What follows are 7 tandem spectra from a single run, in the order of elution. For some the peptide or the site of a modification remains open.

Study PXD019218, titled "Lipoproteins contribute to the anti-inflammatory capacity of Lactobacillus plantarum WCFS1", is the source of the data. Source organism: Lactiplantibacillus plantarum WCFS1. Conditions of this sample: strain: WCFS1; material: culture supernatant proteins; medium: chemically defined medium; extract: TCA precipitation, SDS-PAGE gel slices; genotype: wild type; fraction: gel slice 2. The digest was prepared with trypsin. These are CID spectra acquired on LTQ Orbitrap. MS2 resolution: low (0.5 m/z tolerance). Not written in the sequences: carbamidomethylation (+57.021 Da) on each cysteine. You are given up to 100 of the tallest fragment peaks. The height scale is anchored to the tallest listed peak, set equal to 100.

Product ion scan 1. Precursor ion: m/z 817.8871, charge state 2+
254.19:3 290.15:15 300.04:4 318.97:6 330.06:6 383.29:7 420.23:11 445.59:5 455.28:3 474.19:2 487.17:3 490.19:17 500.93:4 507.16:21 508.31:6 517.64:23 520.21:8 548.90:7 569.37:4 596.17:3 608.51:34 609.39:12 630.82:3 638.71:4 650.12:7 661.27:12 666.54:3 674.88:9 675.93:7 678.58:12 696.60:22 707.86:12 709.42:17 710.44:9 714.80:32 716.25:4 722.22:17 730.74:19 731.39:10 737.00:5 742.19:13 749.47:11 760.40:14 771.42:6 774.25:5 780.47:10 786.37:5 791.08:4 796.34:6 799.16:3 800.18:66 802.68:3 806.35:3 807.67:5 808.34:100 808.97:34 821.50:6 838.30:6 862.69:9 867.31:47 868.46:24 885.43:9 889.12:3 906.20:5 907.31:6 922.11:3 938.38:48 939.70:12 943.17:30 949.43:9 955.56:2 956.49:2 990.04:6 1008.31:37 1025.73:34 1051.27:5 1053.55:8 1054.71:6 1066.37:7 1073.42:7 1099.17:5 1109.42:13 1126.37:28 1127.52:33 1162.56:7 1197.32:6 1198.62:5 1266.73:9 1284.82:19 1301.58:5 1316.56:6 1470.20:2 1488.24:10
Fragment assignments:
420.23  y4
490.19  b5-H2O or y5-NH3
507.16  y5
608.51  y6
709.42  y7
710.44  y7+i
749.47  b8-H2O
796.34  y8
808.34  parent-H2O^2
838.30  b9
867.31  y9
868.46  y9+i
907.31  b10-H2O
938.38  y10
1025.73  y11
1109.42  b12-H2O
1126.37  y12
1127.52  b12
1266.73  y14-H2O
1284.82  y14
ID: TTM(ox)SATSAASTTSTTAK picked at isotope +1
Chance of being right: 99%
Calculated mass: 1632.7512 Da
Backbone bonds with an ion: 10 of 16
Species: Lactiplantibacillus plantarum
Residues whose order the peaks leave open: T1-M3, S4-A5, T14-K17

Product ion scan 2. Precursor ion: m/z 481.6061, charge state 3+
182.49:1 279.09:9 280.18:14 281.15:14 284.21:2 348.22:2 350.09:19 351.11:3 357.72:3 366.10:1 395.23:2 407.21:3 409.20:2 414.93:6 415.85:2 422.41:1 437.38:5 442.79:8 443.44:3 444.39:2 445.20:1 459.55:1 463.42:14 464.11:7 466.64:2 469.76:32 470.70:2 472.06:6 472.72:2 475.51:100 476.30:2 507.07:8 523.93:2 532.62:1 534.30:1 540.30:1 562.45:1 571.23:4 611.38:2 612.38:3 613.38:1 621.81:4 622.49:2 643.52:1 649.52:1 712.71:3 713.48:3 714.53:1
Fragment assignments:
284.21  b3-NH3
357.72  y7^2
407.21  y8^2
442.79  y9^2
475.51  parent-H2O^3
507.07  y10^2
571.23  y11^2
621.81  y12^2
ID: QATEQAVAAKISPK picked at isotope +1
Chance of being right: 95%
Calculated mass: 1440.7936 Da
Backbone bonds with an ion: 6 of 13
Species: Lactiplantibacillus plantarum
Residues whose order the peaks leave open: Q1-A2, A8-K14

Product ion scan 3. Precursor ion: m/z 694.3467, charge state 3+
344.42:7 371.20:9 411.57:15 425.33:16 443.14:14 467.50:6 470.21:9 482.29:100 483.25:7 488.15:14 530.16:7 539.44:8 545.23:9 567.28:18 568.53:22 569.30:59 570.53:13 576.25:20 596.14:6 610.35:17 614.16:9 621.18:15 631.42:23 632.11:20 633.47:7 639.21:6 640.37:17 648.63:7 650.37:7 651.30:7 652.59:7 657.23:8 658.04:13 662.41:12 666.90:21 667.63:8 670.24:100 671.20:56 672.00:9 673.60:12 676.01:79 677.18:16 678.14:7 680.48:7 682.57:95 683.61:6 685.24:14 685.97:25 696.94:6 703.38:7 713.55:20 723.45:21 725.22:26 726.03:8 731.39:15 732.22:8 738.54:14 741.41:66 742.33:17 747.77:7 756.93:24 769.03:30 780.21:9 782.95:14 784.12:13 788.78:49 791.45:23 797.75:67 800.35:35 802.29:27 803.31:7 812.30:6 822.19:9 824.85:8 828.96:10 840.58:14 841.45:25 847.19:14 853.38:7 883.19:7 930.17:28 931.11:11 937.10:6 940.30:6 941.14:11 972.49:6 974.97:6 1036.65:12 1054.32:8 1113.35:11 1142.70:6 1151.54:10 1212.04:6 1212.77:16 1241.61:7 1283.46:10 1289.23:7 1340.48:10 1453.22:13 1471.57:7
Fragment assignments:
371.20  y7^2 or b4-H2O
425.33  y3
470.21  b5-H2O or y9^2
482.29  y4
483.25  y4+i
488.15  b5
545.23  b6
569.30  y5
576.25  y11^2
614.16  b7-H2O
621.18  b13^2
632.11  b7
640.37  y12^2
670.24  y6
671.20  y6+i
676.01  y13^2
725.22  y14^2
731.39  b8
732.22  b8+i
741.41  y7
742.33  y7+i
747.77  b16-H2O^2
756.93  b16^2
769.03  y15^2
791.45  b17-H2O^2
797.75  y16^2
800.35  b17^2
802.29  b9
803.31  b9+i
828.96  b18^2
840.58  y8
847.19  y17^2
1054.32  y10
1151.54  y11
1241.61  b13
1340.48  b14
ID: SGDEVGSVAKPDVVATSGSYR
Chance of being right: 99%
Calculated mass: 2080.0073 Da
Backbone bonds with an ion: 14 of 20
Species: Lactiplantibacillus plantarum
Residues whose order the peaks leave open: S1-E4, D12-V13, S19-R21

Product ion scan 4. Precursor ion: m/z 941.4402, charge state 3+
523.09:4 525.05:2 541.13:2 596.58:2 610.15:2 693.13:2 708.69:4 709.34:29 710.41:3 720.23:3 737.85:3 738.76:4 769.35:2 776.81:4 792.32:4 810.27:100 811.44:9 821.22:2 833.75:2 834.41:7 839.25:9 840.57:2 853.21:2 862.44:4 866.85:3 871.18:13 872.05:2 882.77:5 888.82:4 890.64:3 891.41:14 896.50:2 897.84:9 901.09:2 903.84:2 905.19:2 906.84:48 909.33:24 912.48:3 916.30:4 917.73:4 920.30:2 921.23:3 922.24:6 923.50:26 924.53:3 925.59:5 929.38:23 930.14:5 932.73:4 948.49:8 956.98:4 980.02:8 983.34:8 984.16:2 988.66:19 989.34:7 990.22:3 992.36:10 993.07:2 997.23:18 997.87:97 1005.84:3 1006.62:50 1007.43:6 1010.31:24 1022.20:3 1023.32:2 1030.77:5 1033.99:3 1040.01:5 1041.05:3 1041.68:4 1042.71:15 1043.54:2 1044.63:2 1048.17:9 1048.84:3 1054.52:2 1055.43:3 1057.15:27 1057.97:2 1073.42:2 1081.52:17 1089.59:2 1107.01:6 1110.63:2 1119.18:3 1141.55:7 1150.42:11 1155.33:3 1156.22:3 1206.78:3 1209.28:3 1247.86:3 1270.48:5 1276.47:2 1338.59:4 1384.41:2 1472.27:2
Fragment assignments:
610.15  b5
709.34  y7
710.41  y7+i
720.23  b6-H2O
776.81  y15^2
792.32  y8-H2O
810.27  y8
811.44  y8+i
834.41  y16^2
839.25  b7
871.18  b15^2
891.41  y17^2 or y9-H2O
897.84  b16-H2O^2
906.84  b16^2
909.33  y9
948.49  b17-H2O^2
992.36  y19^2 or y10-H2O
997.87  b18-H2O^2
1006.62  b18^2
1010.31  y10
1042.71  y20^2
1057.15  b19^2
1081.52  y11
1107.01  y21^2
1150.42  y22^2
1155.33  b10
1270.48  b11
ID: YVM(ox)ISQTTTNDN(deam)NNQATVTPASGSYK
Chance of being right: 40%
Next best: YVM(ox)ISQTTTNDNN(deam)NQATVTPASGSYK (30%); YVM(ox)ISQTTTNDNNN(deam)QATVTPASGSYK (20%); YVM(ox)ISQTTTNDNNNQ(deam)ATVTPASGSYK (5%)
The fragments leave the site open.
Species: Lactiplantibacillus plantarum

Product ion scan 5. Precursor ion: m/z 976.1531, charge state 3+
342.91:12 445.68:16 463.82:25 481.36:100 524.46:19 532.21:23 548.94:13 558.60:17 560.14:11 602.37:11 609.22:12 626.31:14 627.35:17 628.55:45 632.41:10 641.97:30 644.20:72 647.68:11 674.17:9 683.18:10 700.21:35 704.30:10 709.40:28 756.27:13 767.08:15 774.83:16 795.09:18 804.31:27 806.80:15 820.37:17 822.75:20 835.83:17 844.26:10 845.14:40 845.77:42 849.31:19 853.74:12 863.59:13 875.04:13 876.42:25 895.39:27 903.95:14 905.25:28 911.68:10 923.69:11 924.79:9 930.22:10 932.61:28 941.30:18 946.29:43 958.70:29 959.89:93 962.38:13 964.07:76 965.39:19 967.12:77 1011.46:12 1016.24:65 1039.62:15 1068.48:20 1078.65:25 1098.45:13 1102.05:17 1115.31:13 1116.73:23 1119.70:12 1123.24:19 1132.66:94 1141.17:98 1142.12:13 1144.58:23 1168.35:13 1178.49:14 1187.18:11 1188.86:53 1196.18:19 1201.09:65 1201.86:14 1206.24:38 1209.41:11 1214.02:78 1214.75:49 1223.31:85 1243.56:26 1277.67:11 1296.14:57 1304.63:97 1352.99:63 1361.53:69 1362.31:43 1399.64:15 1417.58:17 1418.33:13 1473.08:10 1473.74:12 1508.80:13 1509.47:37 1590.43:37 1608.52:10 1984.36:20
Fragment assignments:
481.36  y4
602.37  b6
609.22  b13^2
644.20  y5
709.40  b15^2
804.31  y15^2
844.26  y7
905.25  y17^2
1016.24  y9
1098.45  b12-H2O
1132.66  b24-H2O^2
1141.17  b24^2
1206.24  y24^2
1214.02  b25-H2O^2
1223.31  b25^2
1304.63  b26^2
1361.53  b27^2
1399.64  b15-H2O
1417.58  b15
ID: TTAIKSSPATSATTVGSYNAGDTVYYNGK picked at isotope +1
Chance of being right: 98%
Calculated mass: 2924.4040 Da
Backbone bonds with an ion: 12 of 28
Species: Lactiplantibacillus plantarum
Residues whose order the peaks leave open: T1-K5, S7-A12, G16-A20, G21-D22, T23-V24, G28-K29

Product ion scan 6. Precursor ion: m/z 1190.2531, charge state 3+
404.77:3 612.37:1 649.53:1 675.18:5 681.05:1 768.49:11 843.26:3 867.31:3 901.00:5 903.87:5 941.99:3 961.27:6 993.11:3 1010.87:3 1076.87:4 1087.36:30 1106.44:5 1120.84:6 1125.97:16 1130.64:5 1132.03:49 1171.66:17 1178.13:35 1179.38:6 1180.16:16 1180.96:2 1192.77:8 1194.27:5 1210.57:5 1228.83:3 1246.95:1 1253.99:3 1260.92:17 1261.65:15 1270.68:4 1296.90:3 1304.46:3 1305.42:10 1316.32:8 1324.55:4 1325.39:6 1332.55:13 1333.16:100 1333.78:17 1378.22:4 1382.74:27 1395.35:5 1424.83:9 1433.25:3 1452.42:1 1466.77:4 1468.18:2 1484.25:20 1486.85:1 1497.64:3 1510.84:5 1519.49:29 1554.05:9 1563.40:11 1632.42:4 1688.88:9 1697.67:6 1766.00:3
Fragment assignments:
1087.36  y19^2
1180.16  y21^2
1210.57  b13
1261.65  y22^2
1305.42  y23^2
1324.55  b14
1333.16  y24^2
1424.83  b29-H2O^2 or y26-H2O^2
1484.25  y27^2
1497.64  b30^2
1510.84  y28-H2O^2
1519.49  y28^2
1563.40  y29^2
1632.42  b32-H2O^2
1688.88  b33-H2O^2 or y32-H2O^2
ID: SSPATSATTVGSYNAGDTVYYN(deam)GKVTTNGQTWLR
Chance of being right: 30%
Next best: SSPATSATTVGSYNAGDTVYYNGKVTTN(deam)GQTWLR (30%); SSPATSATTVGSYNAGDTVYYNGKVTTNGQTWLR picked at isotope +1 (25%); something else (15%)
Either deamidation, or the instrument picked a heavier isotope.
Species: Lactiplantibacillus plantarum

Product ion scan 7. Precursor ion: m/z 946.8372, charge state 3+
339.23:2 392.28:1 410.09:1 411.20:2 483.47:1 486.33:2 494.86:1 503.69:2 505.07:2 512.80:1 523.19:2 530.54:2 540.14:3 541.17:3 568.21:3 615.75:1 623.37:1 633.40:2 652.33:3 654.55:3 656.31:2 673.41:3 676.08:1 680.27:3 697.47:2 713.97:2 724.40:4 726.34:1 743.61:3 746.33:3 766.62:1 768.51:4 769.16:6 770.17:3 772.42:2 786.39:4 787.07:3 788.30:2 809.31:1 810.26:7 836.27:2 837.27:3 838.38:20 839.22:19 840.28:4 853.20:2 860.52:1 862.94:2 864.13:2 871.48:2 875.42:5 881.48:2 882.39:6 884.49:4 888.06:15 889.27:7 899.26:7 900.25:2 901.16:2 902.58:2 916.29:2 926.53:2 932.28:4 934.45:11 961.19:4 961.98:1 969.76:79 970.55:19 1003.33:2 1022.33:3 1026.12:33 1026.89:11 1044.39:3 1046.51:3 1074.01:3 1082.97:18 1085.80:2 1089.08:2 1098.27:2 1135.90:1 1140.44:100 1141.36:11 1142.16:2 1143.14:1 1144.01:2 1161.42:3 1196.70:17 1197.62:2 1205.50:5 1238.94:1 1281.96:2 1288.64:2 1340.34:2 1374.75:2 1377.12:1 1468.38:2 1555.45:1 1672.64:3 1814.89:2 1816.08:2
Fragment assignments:
656.31  b7-NH3
673.41  b7
786.39  b8
810.26  y16^2
838.38  y17^2
882.39  b9-NH3
888.06  y18^2
969.76  y19^2
1026.12  y20^2
1082.97  y21^2
1140.44  y22^2
1161.42  b11
1196.70  y23^2
ID: ASDGNIDLIYVGQNLQIGGSATKTATTK picked at isotope +2
Chance of being right: 98%
Calculated mass: 2835.4614 Da
Backbone bonds with an ion: 8 of 27
Species: Lactiplantibacillus plantarum
Residues whose order the peaks leave open: A1-N5, Q13-K28